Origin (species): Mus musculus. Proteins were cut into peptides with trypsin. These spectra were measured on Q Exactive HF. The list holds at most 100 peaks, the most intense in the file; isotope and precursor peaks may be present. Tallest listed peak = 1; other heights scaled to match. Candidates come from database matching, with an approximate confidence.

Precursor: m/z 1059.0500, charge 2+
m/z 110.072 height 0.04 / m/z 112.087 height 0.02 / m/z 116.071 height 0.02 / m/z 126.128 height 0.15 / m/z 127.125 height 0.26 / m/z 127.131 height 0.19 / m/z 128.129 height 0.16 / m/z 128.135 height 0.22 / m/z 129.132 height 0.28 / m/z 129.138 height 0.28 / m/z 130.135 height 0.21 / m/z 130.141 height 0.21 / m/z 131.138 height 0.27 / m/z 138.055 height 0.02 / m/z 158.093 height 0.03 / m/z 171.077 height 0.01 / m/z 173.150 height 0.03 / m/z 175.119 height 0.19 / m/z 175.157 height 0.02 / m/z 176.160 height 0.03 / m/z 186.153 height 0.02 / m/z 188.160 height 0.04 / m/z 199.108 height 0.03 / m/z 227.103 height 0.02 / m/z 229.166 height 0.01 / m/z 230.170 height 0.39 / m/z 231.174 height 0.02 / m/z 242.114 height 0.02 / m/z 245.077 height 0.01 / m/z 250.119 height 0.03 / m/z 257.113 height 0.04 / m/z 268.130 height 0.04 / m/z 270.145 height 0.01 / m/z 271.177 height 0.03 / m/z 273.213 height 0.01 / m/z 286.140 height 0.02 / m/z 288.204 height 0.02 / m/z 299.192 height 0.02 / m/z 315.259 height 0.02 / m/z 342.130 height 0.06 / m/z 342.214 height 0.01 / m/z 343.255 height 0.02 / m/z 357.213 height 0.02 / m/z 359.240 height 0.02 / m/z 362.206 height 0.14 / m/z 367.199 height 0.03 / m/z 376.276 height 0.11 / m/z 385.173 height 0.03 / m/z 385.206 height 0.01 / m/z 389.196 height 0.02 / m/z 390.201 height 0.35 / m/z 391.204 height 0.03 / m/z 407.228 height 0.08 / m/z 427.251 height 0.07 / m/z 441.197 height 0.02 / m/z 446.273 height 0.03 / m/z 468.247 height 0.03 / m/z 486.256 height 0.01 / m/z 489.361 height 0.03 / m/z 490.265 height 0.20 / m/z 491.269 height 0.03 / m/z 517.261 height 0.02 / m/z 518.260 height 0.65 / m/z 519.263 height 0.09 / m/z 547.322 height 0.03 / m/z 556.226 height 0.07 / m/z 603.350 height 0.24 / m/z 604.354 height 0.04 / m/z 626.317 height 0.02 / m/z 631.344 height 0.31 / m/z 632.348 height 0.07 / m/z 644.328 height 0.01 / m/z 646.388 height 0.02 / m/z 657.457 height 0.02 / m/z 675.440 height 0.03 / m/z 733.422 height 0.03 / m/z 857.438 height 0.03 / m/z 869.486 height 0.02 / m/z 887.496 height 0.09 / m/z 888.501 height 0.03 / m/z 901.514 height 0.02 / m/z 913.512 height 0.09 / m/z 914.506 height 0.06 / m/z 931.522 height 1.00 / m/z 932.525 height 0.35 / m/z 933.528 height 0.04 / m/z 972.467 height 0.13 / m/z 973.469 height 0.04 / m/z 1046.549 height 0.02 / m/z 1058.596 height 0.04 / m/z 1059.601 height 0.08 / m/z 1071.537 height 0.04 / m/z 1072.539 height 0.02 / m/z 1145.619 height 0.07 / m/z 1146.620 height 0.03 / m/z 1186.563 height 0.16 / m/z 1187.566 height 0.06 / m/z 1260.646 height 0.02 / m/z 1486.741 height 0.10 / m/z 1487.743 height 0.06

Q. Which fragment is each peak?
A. 175.119 y1; 288.204 y2; 359.240 y3; 446.273 y4; 547.322 y5; 646.388 y6; 733.422 y7; 931.522 y9; 1046.549 y10; 1145.619 y11; 1260.646 y12; 1486.741 y14; 390.201 b1; 518.260 b2; 631.344 b3; 857.438 b5; 972.467 b6; 1071.537 b7; 1186.563 b8; 158.093 y1-NH3; 271.177 y2-NH3; 342.214 y3-NH3; 913.512 y9-H2O; 362.206 a1; 490.265 a2; 603.350 a3; 199.108 int PT; 227.103 int PE; 245.077 int ED; 268.130 int PTS-H2O; 286.140 int PTS; 342.130 int PED; 385.206 int PTSV; 441.197 int PEDV; 468.247 int QLPE; 486.256 int PTSVT; 556.226 int PEDVD; 112.087 imm. R-NH3; 230.170 whole tag; 126.128 tag reporter; 127.125 tag reporter; 127.131 tag reporter; 128.129 tag reporter; 128.135 tag reporter; 129.132 tag reporter; 129.138 tag reporter; 130.135 tag reporter; 130.141 tag reporter; 131.138 tag reporter; 231.174 whole tag iso1; 391.204 b1 iso1; 491.269 a2 iso1; 519.263 b2 iso1; 604.354 a3 iso1; 632.348 b3 iso1; 932.525 y9 iso1; 933.528 y9 iso2; 973.469 b6 iso1; 1072.539 b7 iso1; 1146.620 y11 iso1; 1187.566 b8 iso1; 1487.743 y14 iso1

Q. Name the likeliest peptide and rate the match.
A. (tmt)-C(cam)QLPEDVDPTSVTSALR, near certain, 99%